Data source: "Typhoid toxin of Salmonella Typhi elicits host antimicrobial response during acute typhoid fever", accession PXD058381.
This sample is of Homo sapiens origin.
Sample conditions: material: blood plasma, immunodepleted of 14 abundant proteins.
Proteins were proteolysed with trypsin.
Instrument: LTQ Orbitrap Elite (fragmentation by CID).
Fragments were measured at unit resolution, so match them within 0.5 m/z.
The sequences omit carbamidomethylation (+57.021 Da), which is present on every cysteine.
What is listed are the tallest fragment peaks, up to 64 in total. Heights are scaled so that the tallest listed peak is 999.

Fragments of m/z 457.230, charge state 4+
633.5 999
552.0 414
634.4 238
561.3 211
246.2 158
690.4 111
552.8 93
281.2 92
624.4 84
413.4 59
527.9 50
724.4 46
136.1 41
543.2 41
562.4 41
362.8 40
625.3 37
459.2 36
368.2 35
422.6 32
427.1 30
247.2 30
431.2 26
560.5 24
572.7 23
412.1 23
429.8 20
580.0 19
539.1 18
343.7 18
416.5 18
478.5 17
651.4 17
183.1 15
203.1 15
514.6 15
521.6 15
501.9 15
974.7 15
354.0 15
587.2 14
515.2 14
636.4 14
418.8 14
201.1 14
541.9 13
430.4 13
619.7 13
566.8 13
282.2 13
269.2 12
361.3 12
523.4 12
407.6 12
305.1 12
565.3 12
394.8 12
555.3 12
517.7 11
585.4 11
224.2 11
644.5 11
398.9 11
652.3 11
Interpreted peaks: Imm-Y = 136.1; y2 = 246.2; y5++ = 281.2; y6++ = 362.8; y4-NH3 = 431.2; b10++ = 552.0; y5 = 561.3; y5 iso1 = 562.4; b11-H2O++ = 624.4; b11++ = 633.5; y6 = 724.4
Likeliest peptide: KCTKPDLSN(deam)GYISDVK (moderate)
Observed mass: 1824.891 Da